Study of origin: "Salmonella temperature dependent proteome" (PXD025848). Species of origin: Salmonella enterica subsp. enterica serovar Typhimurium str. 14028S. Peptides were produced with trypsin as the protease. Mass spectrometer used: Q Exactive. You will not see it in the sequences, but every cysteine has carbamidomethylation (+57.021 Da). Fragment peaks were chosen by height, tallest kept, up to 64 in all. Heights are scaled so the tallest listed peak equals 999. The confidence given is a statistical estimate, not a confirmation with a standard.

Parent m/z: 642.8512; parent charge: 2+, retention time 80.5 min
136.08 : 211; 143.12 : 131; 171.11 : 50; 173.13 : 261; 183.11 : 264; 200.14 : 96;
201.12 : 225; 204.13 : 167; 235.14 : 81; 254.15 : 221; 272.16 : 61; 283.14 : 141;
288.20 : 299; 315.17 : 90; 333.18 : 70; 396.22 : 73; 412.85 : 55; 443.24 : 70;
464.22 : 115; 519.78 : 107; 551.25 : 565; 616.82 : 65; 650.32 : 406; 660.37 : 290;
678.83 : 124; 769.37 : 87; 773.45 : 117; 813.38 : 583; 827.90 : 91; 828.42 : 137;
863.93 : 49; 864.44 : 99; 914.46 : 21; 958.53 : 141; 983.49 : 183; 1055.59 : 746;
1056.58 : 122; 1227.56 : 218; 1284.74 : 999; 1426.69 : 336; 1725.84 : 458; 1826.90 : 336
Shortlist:
1. ASAPGQISVADLR (prob. 0.90)
Chemical formula: C54H93N17O19; Precursor error: +3.5 ppm; Share of listed intensity explained: 19%; Cleavages seen: 5 of 12; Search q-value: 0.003; Residues the ladder does not order: A1-A3, G5-Q6, S8-D11, L12-R13
Ions assigned: [(288.20, "y2"), (519.78, "y10-NH3++"), (660.37, "y6"), (773.45, "y7"), (958.53, "y9"), (1055.59, "y10")]
Further peaks fit a co-eluting peptide: VTAVEAKEDGIYVSMEGK [z=3] - b2 201.12, y2 204.13, b3 272.16, y3 333.18, y4 464.22, y5 551.25, y6 650.32, y7 813.38, y9 983.49, y13 1426.69, y16 1725.84